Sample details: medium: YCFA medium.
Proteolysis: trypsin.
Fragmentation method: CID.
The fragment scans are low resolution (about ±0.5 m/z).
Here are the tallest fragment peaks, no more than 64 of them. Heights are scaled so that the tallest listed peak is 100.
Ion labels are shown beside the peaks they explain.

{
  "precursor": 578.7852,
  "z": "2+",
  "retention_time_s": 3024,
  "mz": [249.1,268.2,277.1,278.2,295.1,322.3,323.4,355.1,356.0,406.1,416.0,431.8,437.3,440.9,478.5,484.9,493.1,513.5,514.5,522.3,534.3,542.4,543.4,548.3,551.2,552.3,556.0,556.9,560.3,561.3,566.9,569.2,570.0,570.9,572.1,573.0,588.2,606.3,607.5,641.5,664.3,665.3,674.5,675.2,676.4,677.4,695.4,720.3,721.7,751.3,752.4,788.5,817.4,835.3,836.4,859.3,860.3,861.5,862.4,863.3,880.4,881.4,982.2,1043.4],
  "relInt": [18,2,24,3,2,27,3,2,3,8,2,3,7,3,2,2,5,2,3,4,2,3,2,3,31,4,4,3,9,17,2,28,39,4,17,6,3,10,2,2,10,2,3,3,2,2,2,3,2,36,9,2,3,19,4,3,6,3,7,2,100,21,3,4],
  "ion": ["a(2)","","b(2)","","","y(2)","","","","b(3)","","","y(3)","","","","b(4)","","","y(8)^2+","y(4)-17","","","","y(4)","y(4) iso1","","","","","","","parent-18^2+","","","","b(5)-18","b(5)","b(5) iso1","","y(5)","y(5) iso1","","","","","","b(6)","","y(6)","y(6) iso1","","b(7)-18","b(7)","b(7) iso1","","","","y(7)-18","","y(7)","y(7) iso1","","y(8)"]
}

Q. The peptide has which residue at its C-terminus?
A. Arginine, written R.

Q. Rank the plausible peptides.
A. IYESLNDFR
Estimated confidence: 99%

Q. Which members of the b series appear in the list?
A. b2, b3, b4, b5, b6 and b7.

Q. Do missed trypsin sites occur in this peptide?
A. Count: 0.

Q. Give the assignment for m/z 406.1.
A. m/z 406.1 = b(3); the first 3 residues (IYE), charge 1+.

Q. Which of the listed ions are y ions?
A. y2, y3, y4, y5, y6, y7 and y8.